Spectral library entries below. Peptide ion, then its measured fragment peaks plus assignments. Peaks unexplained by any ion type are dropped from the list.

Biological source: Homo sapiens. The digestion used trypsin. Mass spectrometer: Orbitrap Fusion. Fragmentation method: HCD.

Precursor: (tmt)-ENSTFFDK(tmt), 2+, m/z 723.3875
120.080	5	Imm-F
230.169	100	intact tag
331.216	17	a1
359.210	22	b1
376.275	66	y1
445.260	5	a2
473.253	15	b2
491.301	10	y2
532.293	7	a3
560.285	9	b3
633.342	7	a4
638.371	11	y3
643.321	4	b4-H2O
661.336	15	b4
714.383	6	prec-H2O++
714.873	7	prec-NH3++
780.408	7	a5
785.436	6	y4
790.393	4	b5-H2O
808.405	13	b5
886.491	5	y5
927.471	3	a6
928.471	4	a6 isotope
955.476	9	b6
973.512	5	y6
1069.550	5	y7-H2O
1070.500	24	b7
1087.555	10	y7
Confidence: 99%

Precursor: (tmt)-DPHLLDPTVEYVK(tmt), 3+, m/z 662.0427
136.075	16	Imm-Y
171.113	12	int. PT-CO
181.097	17	int. PT-H2O
199.107	14	int. PT
201.121	7	int. TV
207.122	8	int. PH-CO
213.085	5	int. DP
229.116	7	int. LD
230.170	58	intact tag
235.118	32	int. PH
290.157	93	b3++
298.173	4	int. PTV
345.197	100	b1
346.700	33	b4++
348.200	5	int. PHL
376.275	83	y1
403.239	8	b5++
427.214	6	int. LDPT
442.249	22	b2
460.755	49	b6++
475.343	45	y2
479.259	5	int. HLLD
509.277	5	b7++
550.800	13	b8-H2O++
551.310	18	a3
576.313	22	int. PHLLD
579.307	70	b3
638.407	45	y3
664.399	9	a4
692.392	20	b4
749.441	9	y4-H2O
767.448	44	y4
805.478	12	b5
866.517	17	y5
920.500	31	b6
967.558	9	y6
1064.618	18	y7
Confidence: 99%

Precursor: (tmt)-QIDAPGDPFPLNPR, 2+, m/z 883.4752
120.081	2	Imm-F
158.093	1	y1-NH3
175.119	4	y1
183.149	2	int. PL-CO
211.144	3	int. PL
217.133	2	int. PF-CO
230.170	26	intact tag
245.128	4	int. PF
255.145	9	y2-NH3
270.108	6	int. PGD
272.171	10	y2
325.186	10	int. PLN
330.233	12	a1
342.181	1	int. PFP
358.228	32	b1
369.187	7	y3-NH3
386.214	2	y3
443.322	3	a2
471.312	8	b2
569.310	5	b3-NH3
579.323	5	y5-NH3
586.338	43	b3
596.351	6	y5
629.380	3	a4
657.374	15	b4
743.419	1	y6
811.452	2	b6
823.447	3	y7-NH3
840.471	100	y7
909.452	2	b7-NH3
926.476	28	b7
1109.570	5	y10
1170.600	5	b9
1180.608	13	y11
1295.639	3	y12
1408.707	2	y13
1409.716	2	y13 isotope
Confidence: 99%

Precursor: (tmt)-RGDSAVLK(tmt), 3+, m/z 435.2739
230.170	72	intact tag
279.663	100	b3++
323.178	17	b4++
358.698	19	b5++
376.275	76	y1
408.231	21	b6++
464.775	7	b7++
489.359	76	y2
541.297	12	b3-NH3
558.326	10	b3
588.432	19	y3
628.328	19	b4-NH3
688.396	13	a5
699.362	24	b5-NH3
716.387	19	b5
746.496	14	y5
787.460	19	a6
798.435	6	b6-NH3
815.458	20	b6
Confidence: 99%